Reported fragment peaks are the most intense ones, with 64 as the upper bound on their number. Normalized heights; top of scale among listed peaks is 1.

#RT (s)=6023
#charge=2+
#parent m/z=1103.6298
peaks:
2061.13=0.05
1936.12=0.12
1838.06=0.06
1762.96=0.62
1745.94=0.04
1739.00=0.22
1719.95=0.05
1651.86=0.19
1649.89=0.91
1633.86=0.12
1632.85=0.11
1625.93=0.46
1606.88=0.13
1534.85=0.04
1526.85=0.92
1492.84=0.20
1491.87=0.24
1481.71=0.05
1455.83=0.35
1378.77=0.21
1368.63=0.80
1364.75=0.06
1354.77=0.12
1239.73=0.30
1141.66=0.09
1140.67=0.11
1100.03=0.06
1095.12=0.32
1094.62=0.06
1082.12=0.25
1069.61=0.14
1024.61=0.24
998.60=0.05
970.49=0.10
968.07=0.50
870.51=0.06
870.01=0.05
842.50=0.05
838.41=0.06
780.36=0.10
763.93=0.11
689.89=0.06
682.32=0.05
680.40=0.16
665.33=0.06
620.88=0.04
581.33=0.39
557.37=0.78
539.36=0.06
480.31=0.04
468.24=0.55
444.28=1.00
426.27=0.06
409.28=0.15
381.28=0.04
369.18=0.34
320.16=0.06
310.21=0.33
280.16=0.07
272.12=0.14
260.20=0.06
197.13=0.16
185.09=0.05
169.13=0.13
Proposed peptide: [+43.0058]-DIPVLVATDVAARGLDIPSIK (high)
Modified residues: carbamylation on the N-terminus
Theoretical neutral mass: 2205.2369 Da
Intensity explained: 76%
Bond coverage: 16 of 20
Protein: ATP-dependent RNA helicase DDX42 (DDX42, Q86XP3)
Protein's organism: Homo sapiens
Neutral mass: 2205.245 Da
Order not fixed by the main ion series: G14-L15, P18-S19, I20-K21
What each peak is: 169.13 is int PV-CO | 185.09 is int PS | 197.13 is int PV | 260.20 is y2+ | 272.12 is b2+ | 310.21 is int IPV | 369.18 is b3+ | 409.28 is int PVLV | 426.27 is y4-H2O+ | 444.28 is y4+ | 468.24 is b4+ | 539.36 is y5-H2O+ | 557.37 is y5+ | 581.33 is b5+ | 680.40 is b6+ | 763.93 is y15++ | 842.50 is y8+ | 870.01 is y17++ | 870.51 is y17++ 13C | 968.07 is y19++ | 998.60 is y9+ | 1024.61 is y20++ | 1094.62 is precursor-H2O++ | 1095.12 is precursor-NH3++ | 1140.67 is y11+ | 1239.73 is y12+ | 1354.77 is y13+ | 1364.75 is b13+ | 1455.83 is y14+ | 1526.85 is y15+ | 1534.85 is b15+ | 1625.93 is y16+ | 1632.85 is b16-NH3+ | 1633.86 is b16-NH3+ 13C | 1649.89 is b16+ | 1739.00 is y17+ | 1745.94 is b17-NH3+ | 1762.96 is b17+ | 1838.06 is y18+

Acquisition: Sample origin: Homo sapiens. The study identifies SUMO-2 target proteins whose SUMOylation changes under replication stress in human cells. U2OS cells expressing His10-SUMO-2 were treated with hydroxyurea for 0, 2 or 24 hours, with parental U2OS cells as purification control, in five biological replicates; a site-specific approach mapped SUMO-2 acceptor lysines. Sample conditions: strain: U2OS; treatment: hydroxyurea; time: 24 h; extract: His10-SUMO-2 conjugate purification (denaturing). For digestion, trypsin was used. Note that fragmentation was by HCD.